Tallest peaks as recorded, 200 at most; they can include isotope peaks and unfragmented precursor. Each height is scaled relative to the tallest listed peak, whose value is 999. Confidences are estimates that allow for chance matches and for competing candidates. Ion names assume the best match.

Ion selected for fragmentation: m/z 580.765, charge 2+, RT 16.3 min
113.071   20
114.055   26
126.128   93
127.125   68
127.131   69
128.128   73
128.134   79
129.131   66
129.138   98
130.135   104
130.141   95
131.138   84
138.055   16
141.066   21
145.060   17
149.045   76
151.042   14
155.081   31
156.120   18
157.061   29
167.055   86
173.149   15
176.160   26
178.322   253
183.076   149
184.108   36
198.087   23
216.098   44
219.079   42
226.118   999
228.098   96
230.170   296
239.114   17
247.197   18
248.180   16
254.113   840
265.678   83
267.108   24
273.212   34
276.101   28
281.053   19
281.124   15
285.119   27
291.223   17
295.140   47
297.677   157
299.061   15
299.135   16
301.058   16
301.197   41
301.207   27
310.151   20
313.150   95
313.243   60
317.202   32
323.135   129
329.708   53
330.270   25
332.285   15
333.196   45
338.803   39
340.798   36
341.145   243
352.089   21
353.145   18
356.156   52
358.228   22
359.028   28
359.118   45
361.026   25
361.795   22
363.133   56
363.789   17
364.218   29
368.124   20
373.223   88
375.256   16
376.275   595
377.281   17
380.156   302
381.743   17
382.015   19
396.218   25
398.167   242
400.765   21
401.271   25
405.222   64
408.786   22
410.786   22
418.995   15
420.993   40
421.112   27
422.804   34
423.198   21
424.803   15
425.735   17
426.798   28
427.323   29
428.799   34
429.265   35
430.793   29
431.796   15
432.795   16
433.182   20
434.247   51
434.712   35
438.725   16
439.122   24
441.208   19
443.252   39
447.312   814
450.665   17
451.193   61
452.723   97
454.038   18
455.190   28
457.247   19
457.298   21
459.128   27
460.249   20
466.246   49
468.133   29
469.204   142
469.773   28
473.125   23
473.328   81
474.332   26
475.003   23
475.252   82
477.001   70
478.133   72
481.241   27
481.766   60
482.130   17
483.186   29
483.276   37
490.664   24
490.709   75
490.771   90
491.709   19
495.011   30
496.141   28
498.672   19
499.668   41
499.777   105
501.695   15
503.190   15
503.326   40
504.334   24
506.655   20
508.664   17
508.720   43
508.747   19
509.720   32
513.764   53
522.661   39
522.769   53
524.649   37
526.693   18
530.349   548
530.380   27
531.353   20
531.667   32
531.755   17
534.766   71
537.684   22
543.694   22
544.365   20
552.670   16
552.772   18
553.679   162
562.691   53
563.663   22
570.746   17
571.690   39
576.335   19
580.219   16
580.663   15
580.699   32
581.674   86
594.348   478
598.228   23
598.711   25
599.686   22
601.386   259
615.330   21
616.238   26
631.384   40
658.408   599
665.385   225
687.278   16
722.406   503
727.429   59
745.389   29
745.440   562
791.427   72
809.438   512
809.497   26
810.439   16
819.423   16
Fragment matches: y1 +K(tmt) at 376.275; y2 +A at 447.312; y3 +M(ox) at 594.348; y4 +A at 665.385; y4^2+ at 333.196; y5 +G at 722.406; y6 +S at 809.438; y6^2+ at 405.222; b1 +(ac)-A at 114.055; b2 +S(ph) at 281.053; b3 +A at 352.089; b4 +S at 439.122; b5 +G at 496.141; y3-CH4SO at 530.349; y3-H2O at 576.335; y4-CH4SO at 601.386; y4-CH4SO^2+ at 301.197; y5-CH4SO at 658.408; y6-CH4SO at 745.440; y6-H2O at 791.427; y6-CH4SO^2+ at 373.223; y6-H2O^2+ at 396.218; y8-H3PO4^2+ at 475.252; b2-H3PO4 at 183.076; b3-H3PO4 at 254.113; b4-H3PO4 at 341.145; b4-H2O at 421.112; b5-H3PO4 at 398.167; b5-H2O at 478.133; b6-H3PO4 at 469.204; b7-H3PO4 at 616.238; b8-H3PO4 at 687.278; SG internal at 145.060; ASG-H2O internal at 198.087; ASG internal at 216.098; AM(ox) internal at 219.079; GAM(ox) internal at 276.101; SGAM(ox) internal at 363.133; tag ion at 230.170; reporter ion at 126.128; reporter ion at 127.125; reporter ion at 127.131; reporter ion at 128.128; reporter ion at 128.134; reporter ion at 129.131; reporter ion at 129.138; reporter ion at 130.135; reporter ion at 130.141; reporter ion at 131.138; y1 iso1 at 377.281; y3-CH4SO iso1 at 531.353; y6 iso1 at 810.439
Sequence: (ac)-AS(ph)ASGAM(ox)AK(tmt)
Assignment confidence: secure
Molecular formula: C41[13C]4H79N11[15N]O19PS | Theoretical neutral mass: 1159.5147 Da | Intensity explained: 57% | Bonds covered: 8 of 8 | Observed mass: 1159.515 Da | Order taken from the database: none

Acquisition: Derived from Mus musculus. Recorded for this sample: strain: C57BL/6J; material: quadriceps muscle; extract: TiO2 phosphopeptide enrichment (acetyl-lysine flow-through); sex: female; mixed groups: young, aged, aged + Corylin, pooled reference. Enzyme: trypsin. The mass spectrometer used for acquisition was Orbitrap Fusion Lumos.